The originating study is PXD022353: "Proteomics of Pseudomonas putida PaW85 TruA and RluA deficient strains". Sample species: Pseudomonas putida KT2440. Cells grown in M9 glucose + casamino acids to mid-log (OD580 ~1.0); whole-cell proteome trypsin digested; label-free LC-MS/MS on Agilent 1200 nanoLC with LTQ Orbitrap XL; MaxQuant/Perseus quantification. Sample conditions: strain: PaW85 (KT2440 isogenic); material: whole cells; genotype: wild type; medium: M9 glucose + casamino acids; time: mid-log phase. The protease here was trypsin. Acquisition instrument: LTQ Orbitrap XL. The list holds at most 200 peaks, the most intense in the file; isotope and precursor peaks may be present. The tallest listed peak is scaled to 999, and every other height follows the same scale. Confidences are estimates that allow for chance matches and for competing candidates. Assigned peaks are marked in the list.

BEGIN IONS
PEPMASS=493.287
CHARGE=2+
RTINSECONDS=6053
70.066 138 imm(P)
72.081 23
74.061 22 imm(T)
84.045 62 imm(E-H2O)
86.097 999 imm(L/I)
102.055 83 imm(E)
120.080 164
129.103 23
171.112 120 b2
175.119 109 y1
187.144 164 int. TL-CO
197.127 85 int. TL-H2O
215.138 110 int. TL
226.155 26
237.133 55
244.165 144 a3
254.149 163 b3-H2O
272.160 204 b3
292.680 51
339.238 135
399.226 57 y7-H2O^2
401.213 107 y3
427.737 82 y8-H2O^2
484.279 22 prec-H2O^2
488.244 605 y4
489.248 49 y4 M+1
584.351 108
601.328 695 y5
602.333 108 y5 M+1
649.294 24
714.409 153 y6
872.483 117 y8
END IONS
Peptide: LGTLLSPER (0.75); alternatively IGTLLSPER (0.25)